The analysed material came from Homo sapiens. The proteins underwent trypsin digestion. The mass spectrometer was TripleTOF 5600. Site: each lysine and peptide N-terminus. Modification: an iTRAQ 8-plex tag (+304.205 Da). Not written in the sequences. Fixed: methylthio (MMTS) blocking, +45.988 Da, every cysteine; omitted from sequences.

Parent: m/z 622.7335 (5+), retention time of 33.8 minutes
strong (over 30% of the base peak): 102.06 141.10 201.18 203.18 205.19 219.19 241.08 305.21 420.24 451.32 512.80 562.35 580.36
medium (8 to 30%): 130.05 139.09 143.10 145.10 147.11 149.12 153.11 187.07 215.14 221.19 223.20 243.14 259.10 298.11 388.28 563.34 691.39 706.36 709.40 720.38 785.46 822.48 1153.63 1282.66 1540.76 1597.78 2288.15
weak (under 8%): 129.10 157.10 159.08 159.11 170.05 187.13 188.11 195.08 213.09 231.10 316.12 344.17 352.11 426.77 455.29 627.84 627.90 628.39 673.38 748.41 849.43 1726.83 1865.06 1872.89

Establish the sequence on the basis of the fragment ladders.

For precursor m/z 622.7335 and charge 5+: neutral mass 3108.631 Da.

y-ion ladder, read starting at the C-terminus, from H2O plus a proton (19.018):
y1 451.32: +432.30 = K(+304.21)
y2 580.36: +129.04 = E
y3 709.40: +129.04 = E
y4 822.48: +113.08 = L/I
From the final y ion to the full peptide (MH+): 2287.16 = residues not identified by this step

Beginning at a proton (1.007), read the b ions from the N-terminus:
b1 420.24: +419.23 = D with the terminal +304.21
b 1153.63: +733.39 = residues not identified by this step
b 1282.66: +129.03 = E
b 1540.76: +258.10 = maybe E + E
b 1597.78: +57.02 = G
b 1726.83: +129.05 = E
b 2288.15: +561.32 = residues not identified by this step

That gives D{733.39}E{258.10}GE{561.32}LEEK; these steps do not settle the rest. Each L may be isoleucine.

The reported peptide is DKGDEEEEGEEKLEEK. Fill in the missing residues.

733.39 = K(+304.21)GDE (calculated 733.391)
258.10 = EE (calculated 258.085)
561.32 = EK(+304.21) (calculated 561.343)
Whole peptide: calculated 3108.639 Da, measured 3108.631.

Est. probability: 99%
Peak identities: 580.36 y2, 420.24 b1, 451.32 y1, 512.80 b4++, 562.35 y2-H2O, 305.21 intact tag, 102.06 imm(E), 691.39 y3-H2O, 709.40 y3, 1282.66 b6, 706.36 b7++, 822.48 y4, 1153.63 b5, 785.46 y8++, 2288.15 b12, 1540.76 b8, 563.34 y2-NH3, 1597.78 b9, 1726.83 b10, 426.77 b2++, 455.29 b3++, 627.90 y5++